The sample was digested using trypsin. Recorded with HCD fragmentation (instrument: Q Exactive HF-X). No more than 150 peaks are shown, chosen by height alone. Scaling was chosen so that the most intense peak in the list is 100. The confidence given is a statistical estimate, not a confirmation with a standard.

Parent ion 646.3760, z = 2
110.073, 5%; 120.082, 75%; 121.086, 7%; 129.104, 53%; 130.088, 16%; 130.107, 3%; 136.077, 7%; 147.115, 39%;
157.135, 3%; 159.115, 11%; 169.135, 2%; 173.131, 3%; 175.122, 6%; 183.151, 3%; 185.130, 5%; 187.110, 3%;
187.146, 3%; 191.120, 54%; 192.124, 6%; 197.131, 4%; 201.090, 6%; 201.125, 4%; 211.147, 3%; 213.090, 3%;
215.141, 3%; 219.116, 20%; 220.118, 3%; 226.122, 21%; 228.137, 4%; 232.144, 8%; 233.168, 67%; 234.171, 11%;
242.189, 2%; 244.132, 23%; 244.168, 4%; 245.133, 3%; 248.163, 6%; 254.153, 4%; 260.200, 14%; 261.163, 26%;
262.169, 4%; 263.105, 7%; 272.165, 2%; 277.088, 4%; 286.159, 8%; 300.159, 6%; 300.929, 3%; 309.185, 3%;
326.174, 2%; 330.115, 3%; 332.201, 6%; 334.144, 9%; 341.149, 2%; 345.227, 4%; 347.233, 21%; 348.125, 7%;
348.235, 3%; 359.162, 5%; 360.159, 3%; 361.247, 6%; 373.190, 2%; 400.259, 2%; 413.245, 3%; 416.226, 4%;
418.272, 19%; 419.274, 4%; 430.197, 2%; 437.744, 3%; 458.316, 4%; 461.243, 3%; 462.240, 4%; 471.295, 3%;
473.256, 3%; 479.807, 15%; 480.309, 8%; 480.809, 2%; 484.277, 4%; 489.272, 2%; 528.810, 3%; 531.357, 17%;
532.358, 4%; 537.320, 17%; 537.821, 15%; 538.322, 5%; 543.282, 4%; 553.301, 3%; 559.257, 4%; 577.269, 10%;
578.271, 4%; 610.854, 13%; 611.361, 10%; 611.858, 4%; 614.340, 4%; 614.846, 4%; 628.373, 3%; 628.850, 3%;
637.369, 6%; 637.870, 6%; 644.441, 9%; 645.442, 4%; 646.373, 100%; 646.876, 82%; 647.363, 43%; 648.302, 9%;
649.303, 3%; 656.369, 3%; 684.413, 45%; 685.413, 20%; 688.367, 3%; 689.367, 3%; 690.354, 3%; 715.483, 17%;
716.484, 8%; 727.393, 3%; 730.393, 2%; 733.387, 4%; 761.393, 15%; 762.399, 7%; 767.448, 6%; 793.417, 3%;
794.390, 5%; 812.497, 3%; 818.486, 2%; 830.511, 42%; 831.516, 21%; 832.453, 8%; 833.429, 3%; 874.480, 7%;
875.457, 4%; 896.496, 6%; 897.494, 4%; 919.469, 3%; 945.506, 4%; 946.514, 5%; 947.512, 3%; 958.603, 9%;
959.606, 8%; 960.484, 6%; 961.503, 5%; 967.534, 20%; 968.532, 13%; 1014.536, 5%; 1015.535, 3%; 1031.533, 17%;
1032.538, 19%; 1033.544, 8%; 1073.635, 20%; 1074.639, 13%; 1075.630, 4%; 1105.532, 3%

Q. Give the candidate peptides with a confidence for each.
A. AFDKDAIIASLK, confident, 99%

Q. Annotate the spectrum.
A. 147.115 y(1) | 260.200 y(2) | 347.233 y(3) | 418.272 y(4) | 531.357 y(5) | 644.441 y(6) | 715.483 y(7) | 830.511 y(8) | 958.603 y(9) | 479.807 y(9)^2+ | 1073.635 y(10) | 537.320 y(10)^2+ | 610.854 y(11)^2+ | 219.116 b(2) | 334.144 b(3) | 462.240 b(4) | 577.269 b(5) | 648.302 b(6) | 761.393 b(7) | 874.480 b(8) | 437.744 b(8)^2+ | 129.104 y(1)-H2O | 130.088 y(1)-NH3 | 242.189 y(2)-H2O | 400.259 y(4)-H2O | 812.497 y(8)-H2O | 471.295 y(9)-NH3^2+ | 528.810 y(10)-NH3^2+ | 559.257 b(5)-H2O | 1014.536 b(10)-H2O | 191.120 a(2) | 637.369 prec-H2O^2+ | 646.373 prec^2+ | 157.135 internal-AI-CO | 173.131 internal-SL-CO | 185.130 internal-AI | 201.125 internal-SL | 244.132 internal-DK | 254.153 internal-IAS-H2O | 263.105 internal-FD | 272.165 internal-IAS | 300.159 internal-DAI | 359.162 internal-DKD | 413.245 internal-DAII | 430.197 internal-DKDA | 120.082 imm F | 121.086 imm F isotope | 130.107 y(1)-H2O isotope | 192.124 a(2) isotope | 220.118 b(2) isotope | 245.133 internal-DK isotope | 348.235 y(3) isotope | 419.274 y(4) isotope | 480.309 y(9)^2+ isotope | 480.809 y(9)^2+ 2nd isotope | 532.358 y(5) isotope | 537.821 y(10)^2+ isotope | 538.322 y(10)^2+ 2nd isotope | 578.271 b(5) isotope | 611.361 y(11)^2+ isotope | 611.858 y(11)^2+ 2nd isotope | 637.870 prec-H2O^2+ isotope | 645.442 y(6) isotope | 646.876 prec^2+ isotope | 649.303 b(6) isotope | 716.484 y(7) isotope | 762.399 b(7) isotope | 831.516 y(8) isotope | 959.606 y(9) isotope | 1015.535 b(10)-H2O isotope | 1074.639 y(10) isotope

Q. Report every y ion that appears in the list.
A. y1, y2, y3, y4, y5, y6, y7, y8, y9, y10 and y11.

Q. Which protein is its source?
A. Large ribosomal subunit protein bL12 (rplL, A0AB35G103, Leuconostoc gelidum), residues 2 to 13 (other genes whose proteins hold it: 1).

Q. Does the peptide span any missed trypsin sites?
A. 1, namely after K4.